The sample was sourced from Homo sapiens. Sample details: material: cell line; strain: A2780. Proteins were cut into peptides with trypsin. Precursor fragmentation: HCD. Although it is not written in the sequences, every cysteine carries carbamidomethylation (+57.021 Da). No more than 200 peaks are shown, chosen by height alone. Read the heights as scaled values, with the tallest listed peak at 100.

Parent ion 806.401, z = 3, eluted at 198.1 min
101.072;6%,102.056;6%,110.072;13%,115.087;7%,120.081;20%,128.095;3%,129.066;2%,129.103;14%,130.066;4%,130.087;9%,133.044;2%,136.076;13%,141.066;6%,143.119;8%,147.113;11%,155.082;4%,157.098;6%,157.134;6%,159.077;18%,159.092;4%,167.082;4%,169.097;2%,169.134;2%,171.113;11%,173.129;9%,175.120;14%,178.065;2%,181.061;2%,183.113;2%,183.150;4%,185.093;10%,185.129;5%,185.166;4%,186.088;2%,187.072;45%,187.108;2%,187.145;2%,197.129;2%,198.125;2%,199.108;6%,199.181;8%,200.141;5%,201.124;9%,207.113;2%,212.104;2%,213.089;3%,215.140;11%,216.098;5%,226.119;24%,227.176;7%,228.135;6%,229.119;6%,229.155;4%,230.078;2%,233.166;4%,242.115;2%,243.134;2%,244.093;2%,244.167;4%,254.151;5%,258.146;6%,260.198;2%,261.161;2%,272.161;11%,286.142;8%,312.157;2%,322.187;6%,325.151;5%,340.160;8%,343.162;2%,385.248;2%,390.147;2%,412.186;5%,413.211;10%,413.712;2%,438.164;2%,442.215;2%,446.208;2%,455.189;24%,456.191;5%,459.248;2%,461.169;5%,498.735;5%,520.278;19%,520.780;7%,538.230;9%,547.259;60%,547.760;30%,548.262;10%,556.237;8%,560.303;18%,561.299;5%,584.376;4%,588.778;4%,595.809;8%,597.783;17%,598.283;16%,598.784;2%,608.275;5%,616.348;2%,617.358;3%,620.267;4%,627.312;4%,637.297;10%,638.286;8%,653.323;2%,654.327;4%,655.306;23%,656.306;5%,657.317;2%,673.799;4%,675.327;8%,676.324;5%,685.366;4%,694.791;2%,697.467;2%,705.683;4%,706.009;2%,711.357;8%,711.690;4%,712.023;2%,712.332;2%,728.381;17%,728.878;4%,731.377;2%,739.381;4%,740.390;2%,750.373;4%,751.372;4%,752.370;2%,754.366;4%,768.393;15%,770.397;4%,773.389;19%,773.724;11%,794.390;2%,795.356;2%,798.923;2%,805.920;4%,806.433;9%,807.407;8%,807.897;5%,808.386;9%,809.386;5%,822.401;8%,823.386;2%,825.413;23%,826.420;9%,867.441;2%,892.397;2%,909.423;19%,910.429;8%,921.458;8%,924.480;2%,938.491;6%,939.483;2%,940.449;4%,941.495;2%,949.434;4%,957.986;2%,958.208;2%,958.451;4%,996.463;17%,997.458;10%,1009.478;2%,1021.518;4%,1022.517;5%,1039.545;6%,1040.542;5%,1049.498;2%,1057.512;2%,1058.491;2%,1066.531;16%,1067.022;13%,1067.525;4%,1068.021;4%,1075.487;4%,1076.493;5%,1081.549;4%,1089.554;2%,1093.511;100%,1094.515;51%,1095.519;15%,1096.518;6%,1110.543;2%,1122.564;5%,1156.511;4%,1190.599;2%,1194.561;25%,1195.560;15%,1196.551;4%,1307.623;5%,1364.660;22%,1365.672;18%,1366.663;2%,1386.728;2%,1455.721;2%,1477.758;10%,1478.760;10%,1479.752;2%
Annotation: y1 at 175.120 | y2 at 322.187 | y3 at 459.248 | y4 at 560.303 | y5 at 675.327 | y6 at 822.401 | y7 at 909.423 | y8 at 996.463 | y8++ at 498.735 | y9 at 1093.511 | y9++ at 547.259 | y10 at 1194.561 | y10++ at 597.783 | y11++ at 654.327 | y12 at 1364.660 | y13 at 1477.758 | y13++ at 739.381 | y19++ at 1066.531 | y19+++ at 711.357 | b2 at 187.072 | b3 at 286.142 | b9 at 940.449 | b11 at 1110.543 | y3-NH3 at 442.215 | y7-NH3 at 892.397 | y7-H2O++ at 446.208 | y9-H2O at 1075.487 | y9-NH3 at 1076.493 | y10-H2O++ at 588.778 | y18-NH3++ at 1009.478 | y19-H2O++ at 1057.512 | b6-NH3 at 608.275 | a2 at 159.077 | a3 at 258.146 | int IG-CO at 143.119 | int PS-CO at 157.098 | int PS-H2O at 167.082 | int VP-CO at 169.134 | int IG at 171.113 | int TV-CO at 173.129 | int TV-H2O at 183.113 | int PS at 185.093 | int IT-CO at 187.145 | int VP at 197.129 | int PQ-CO at 198.125 | int TP at 199.108 | int TV at 201.124 | int IT at 215.140 | int PQ at 226.119 | int EV at 229.119 | int ND at 230.078 | int GIT-H2O at 254.151 | int GIT at 272.161 | int IGIT at 385.248 | int PQND at 455.189 | int PQNDT at 556.237 | int PQNDTV at 655.306 | immonium Q at 101.072 | immonium E at 102.056 | immonium H at 110.072 | immonium F at 120.081 | int PQND isotope at 456.191 | y9++ isotope at 547.760 | y9++ 2nd isotope at 548.262 | y10++ isotope at 598.283 | y10++ 2nd isotope at 598.784 | int PQNDTV isotope at 656.306 | y5 isotope at 676.324 | y19+++ isotope at 711.690 | y19+++ 2nd isotope at 712.023 | y7 isotope at 910.429 | y8 isotope at 997.458 | y9 isotope at 1094.515 | y9 2nd isotope at 1095.519 | y9 3rd isotope at 1096.518 | y10 isotope at 1195.560 | y12 isotope at 1365.672 | y13 isotope at 1478.760 | y13 2nd isotope at 1479.752
Top candidate: GEVPQNDTVIGITPSSFDTHFR
How sure: 0.99
Lower-ranked matches: none
Chemical formula: C106H161N29O36; Monoisotopic mass: 2416.1659 Da; Intensity explained: 61%; Source protein: RNA polymerase I-specific transcription initiation factor RRN3 (RRN3, Q9NYV6); Position in protein: 611-632; Protein's organism: Homo sapiens; Order taken from the database: G1-E2, P4-V9